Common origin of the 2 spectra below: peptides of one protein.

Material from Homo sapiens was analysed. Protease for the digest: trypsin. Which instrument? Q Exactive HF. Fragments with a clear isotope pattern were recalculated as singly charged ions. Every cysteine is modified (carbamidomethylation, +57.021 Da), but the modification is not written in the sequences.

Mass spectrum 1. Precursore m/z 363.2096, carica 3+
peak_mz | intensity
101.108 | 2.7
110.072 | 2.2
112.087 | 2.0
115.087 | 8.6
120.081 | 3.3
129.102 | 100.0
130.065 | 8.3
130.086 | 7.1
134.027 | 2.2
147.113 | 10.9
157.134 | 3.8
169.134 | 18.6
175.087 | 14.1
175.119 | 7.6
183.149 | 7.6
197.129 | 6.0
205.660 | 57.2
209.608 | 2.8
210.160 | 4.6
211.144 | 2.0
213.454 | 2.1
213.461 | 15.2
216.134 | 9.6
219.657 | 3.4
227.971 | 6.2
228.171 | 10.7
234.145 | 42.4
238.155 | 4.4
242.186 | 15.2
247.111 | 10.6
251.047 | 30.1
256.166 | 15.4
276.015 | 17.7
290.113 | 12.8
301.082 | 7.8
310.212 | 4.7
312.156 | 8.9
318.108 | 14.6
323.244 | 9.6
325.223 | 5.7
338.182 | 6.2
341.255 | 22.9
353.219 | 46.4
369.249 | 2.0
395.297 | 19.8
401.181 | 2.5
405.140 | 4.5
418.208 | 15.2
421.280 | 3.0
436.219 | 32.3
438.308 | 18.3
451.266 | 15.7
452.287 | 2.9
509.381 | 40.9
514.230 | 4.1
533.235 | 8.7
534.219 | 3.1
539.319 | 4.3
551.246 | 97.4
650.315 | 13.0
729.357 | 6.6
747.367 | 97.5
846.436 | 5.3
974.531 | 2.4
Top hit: IKVPVDW[+15.9949]SK (90%)
Marked peaks:
imm K: 101.11
y1-18: 129.10
y1-17: 130.09
y1: 147.11
int VP-28: 169.13
int VP: 197.13
y3-18^2+: 209.61
b4-17^2+: 211.14
y2-18: 216.13
b4^2+: 219.66
int KV: 228.17
y2: 234.15
b2: 242.19
int W[+15.9949]S: 290.11
int PVD: 312.16
int DW[+15.9949]: 318.11
b3-18: 323.24
int KVP: 325.22
b3: 341.26
int DW[+15.9949]S: 405.14
y3-18: 418.21
b4-17: 421.28
y3: 436.22
b4: 438.31
int PVDW[+15.9949]: 514.23
y4-18: 533.24
y4-17: 534.22
y4: 551.25
y5: 650.32
y6-18: 729.36
y6: 747.37
y7: 846.44
y8: 974.53

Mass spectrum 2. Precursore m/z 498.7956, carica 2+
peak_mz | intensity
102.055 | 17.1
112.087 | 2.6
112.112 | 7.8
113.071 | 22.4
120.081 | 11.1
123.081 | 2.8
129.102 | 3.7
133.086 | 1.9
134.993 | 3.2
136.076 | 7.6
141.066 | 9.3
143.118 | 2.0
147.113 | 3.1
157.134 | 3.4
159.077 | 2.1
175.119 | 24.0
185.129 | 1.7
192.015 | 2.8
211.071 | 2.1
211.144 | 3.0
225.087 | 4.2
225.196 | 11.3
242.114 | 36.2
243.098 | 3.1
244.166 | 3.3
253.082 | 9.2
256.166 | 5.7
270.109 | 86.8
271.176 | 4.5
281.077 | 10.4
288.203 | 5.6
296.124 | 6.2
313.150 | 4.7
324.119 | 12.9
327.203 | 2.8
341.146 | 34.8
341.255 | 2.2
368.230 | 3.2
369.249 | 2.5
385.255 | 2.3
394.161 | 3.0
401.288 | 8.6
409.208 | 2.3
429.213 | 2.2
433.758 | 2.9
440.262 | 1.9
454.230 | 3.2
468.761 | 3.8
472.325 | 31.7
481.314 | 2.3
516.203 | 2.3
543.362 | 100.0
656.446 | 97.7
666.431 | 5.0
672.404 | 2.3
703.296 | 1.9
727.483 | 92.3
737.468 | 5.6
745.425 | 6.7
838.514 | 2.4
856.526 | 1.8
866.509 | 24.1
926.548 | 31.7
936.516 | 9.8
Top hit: [+26.0157]-NEALAALLR (85%); else none of these (15%)
Marked peaks:
imm E: 102.06
imm R-17: 112.09
a1: 113.07
b1: 141.07
int AL-28: 157.13
y1: 175.12
int AL: 185.13
a2: 242.11
b2-17: 253.08
int ALA: 256.17
b2: 270.11
y2-17: 271.18
y2: 288.20
a3: 313.15
b3-17: 324.12
int ALAA: 327.20
b3: 341.15
int LAAL: 369.25
y3: 401.29
b4: 454.23
y4: 472.33
y5: 543.36
y6: 656.45
y7: 727.48
y8-18: 838.51
y8: 856.53

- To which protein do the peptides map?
  Plastin-3 (PLS3, P13797).

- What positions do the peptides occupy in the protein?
  NEALAALLR (248-256), IKVPVDWSK (436-444).

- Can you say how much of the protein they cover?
  Coverage by residue: 18 of 630 (3%).